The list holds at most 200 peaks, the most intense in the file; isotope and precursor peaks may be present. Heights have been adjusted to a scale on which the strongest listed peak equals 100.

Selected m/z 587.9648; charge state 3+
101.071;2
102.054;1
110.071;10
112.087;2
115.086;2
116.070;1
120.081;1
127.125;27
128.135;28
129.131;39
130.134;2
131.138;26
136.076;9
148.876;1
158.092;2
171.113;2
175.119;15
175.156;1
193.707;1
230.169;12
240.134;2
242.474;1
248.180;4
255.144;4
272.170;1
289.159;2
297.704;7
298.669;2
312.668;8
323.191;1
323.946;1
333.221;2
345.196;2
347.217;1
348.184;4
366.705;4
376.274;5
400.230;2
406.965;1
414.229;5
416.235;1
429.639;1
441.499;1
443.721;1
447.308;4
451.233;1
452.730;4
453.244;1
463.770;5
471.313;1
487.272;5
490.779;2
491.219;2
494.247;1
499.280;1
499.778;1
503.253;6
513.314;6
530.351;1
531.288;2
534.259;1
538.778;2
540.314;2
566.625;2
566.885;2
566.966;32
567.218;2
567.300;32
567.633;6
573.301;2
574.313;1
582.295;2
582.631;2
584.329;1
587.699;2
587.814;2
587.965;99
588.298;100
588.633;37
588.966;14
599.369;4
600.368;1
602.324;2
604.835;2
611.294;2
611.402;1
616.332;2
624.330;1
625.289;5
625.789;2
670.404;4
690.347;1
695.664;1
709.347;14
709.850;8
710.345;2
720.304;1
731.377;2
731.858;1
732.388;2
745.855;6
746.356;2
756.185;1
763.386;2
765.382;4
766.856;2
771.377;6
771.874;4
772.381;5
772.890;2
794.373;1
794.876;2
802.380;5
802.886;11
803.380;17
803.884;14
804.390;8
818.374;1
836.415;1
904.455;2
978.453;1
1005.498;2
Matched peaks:
mz,ion
175.119,y1+ +R
272.170,y2+ +P
400.230,y3+ +Q
513.314,y4+ +L
534.259,y9++
709.347,y13++
345.196,b1+ +[TMT6plex]-D
416.235,b2+ +A
487.272,b3+ +A
624.330,b4+ +H
312.668,b4++
348.184,b5++ +A
625.289,b10++
745.855,b12++ +LQ
158.092,y1-NH3+
255.144,y2-NH3+
582.295,parent-NH3+++
587.965,parent+++
101.071,imm. Q
110.071,imm. H
112.087,imm. R-NH3
120.081,imm. F
230.169,intact tag
127.125,reporter ion
128.135,reporter ion
129.131,reporter ion
130.134,reporter ion
131.138,reporter ion
582.631,parent-NH3+++ M+1
588.298,parent+++ M+1
588.633,parent+++ M+2
588.966,parent+++ M+3
625.789,b10++ M+1
709.850,y13++ M+1
746.356,b12++ M+1
ID: [TMT6plex]-DAAHAFAQGELQPR + a sodium ion in place of a proton (+21.982 Da) (site open)
Probability correct: 0.90
Precursor neutral mass: 1760.873 Da

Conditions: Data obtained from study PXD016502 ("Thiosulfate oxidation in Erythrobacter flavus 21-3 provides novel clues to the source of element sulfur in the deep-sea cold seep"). Biological source: Qipengyuania flava. The digesting enzyme was trypsin. Instrument = Q Exactive Plus; fragmentation = HCD.